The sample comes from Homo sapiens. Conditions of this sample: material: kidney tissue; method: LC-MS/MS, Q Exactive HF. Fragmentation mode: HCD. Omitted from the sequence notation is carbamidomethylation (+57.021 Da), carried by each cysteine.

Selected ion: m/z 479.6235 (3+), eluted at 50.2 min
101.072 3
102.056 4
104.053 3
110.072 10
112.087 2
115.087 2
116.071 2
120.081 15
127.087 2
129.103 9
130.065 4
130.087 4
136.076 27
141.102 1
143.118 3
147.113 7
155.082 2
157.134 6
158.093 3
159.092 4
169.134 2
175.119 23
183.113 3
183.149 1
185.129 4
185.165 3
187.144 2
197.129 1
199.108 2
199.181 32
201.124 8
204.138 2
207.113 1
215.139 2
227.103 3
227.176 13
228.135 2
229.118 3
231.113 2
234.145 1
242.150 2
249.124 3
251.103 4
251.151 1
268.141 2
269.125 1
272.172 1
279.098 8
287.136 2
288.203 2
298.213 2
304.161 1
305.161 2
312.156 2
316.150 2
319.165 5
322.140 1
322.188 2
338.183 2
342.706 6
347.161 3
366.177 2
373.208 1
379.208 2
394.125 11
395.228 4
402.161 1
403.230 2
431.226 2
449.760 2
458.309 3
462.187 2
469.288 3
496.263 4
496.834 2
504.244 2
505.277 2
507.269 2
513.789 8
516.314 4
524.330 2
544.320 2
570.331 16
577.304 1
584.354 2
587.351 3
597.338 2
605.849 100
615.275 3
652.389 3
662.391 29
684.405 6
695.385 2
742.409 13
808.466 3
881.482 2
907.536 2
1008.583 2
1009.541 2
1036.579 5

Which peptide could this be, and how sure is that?
LLALQRPELVER
Estimated confidence: very high, 99%

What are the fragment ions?
605.849: y10²⁺; 199.181: a2; 662.391: y11²⁺; 175.119: y1; 570.331: y9²⁺; 742.409: y6; 227.176: b2; 513.789: y8²⁺; 201.124: internal VE-CO; 157.134: internal LA-CO; 516.314: y4; 102.056: imm(E); 185.129: internal LA; 158.093: y1-NH3; 101.072: imm(Q); 469.288: internal ALQR; 227.103: internal PE; 229.118: internal VE; 1009.541: y8-NH3; 298.213: b3; 242.150: internal LQ; 881.482: y7-NH3; 199.108: internal PE-CO; 505.277: y8-NH3²⁺; 597.338: y10-NH3²⁺; 112.087: imm(R-NH3); 287.136: y2-NH3; 449.760: y7²⁺; 403.230: y3; 304.161: y2